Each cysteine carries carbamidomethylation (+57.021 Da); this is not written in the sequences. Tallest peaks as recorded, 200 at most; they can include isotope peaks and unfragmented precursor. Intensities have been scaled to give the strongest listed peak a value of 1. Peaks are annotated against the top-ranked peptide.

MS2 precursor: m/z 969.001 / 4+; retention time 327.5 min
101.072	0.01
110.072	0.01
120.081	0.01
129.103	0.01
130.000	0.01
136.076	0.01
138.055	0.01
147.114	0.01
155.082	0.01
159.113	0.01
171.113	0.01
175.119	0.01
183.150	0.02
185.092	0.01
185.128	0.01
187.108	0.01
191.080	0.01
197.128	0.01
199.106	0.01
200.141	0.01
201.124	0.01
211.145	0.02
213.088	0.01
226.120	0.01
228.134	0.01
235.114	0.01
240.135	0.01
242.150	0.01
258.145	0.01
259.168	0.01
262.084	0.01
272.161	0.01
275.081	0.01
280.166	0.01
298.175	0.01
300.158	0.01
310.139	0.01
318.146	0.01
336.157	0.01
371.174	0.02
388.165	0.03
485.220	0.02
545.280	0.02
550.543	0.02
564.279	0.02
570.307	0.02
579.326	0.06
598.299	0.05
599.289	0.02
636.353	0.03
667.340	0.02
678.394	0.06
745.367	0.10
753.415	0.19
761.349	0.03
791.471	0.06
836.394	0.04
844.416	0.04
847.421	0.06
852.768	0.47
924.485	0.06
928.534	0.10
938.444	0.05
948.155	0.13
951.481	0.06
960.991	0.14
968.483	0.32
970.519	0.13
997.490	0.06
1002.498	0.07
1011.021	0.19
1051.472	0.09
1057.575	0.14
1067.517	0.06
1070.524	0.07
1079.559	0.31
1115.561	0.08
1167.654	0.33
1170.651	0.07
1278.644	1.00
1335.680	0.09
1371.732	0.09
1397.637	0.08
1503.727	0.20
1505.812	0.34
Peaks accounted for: 175.119: y1 +R, 579.326: y5, 678.394: y6 +V, 791.471: y7 +L, 928.534: y8 +H, 1057.575: y9 +E, 1170.651: y10 +L, 636.353: y11^2+ +T, 1505.812: y13 +PH, 753.415: y13^2+, 1011.021: y18^2+, 1079.559: y19^2+ +H, 1278.644: y23^2+, 852.768: y23^3+, 185.128: b2 +IA, 272.161: b3 +S, 951.481: y17-H2O^2+, 1002.498: y18-NH3^2+, 171.113: int. GL, 183.150: int. PL-CO, 185.092: int. SP, 199.106: int. PT, 200.141: int. NL-CO, 211.145: int. PL, 228.134: int. NL, 240.135: int. LGS-H2O, 258.145: int. LGS, 275.081: int. CN, 280.166: int. SPL-H2O, 298.175: int. SPL, 318.146: int. YAT-H2O, 336.157: int. YAT, 371.174: int. PLC, 388.165: int. LCN, 485.220: int. PLCN, 598.299: int. PLCNL, 110.072: immonium H, 120.081: immonium F, 136.076: immonium Y
Leading candidate: IASPLCNLYATLPTEAHTDEGLPHTLEHLVFLGSR
Match probability: 0.90
Molecular formula: C173H270N46O53S; Calculated monoisotopic mass: 3871.9567 Da; Cleavages seen: 14 of 34; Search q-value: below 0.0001; Species: Toxoplasma gondii; Precursor neutral mass: 3871.975 Da; Residues the ladder does not order: I1-A2, P4-L12, P13-A16, T18-L22, P23-H24, F31-S34

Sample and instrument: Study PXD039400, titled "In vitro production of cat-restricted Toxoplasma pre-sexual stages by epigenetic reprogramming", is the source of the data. Organisms in this study: Homo sapiens and Toxoplasma gondii RH. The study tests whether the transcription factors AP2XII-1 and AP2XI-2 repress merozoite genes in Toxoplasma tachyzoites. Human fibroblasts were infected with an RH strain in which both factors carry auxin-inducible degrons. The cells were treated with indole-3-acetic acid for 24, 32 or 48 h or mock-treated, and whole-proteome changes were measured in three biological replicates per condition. Sample conditions: strain: RH AP2XII-1 mAID / AP2XI-2 mAID; material: infected human foreskin fibroblast cells; genotype: AP2XII-1 and AP2XI-2 conditional double knockdown (auxin-inducible degron); treatment: indole-3-acetic acid (AP2 depletion); time: 48 h; medium: DMEM with 10% fetal bovine serum. Digestion of the proteins employed trypsin. The data come from Q Exactive HF.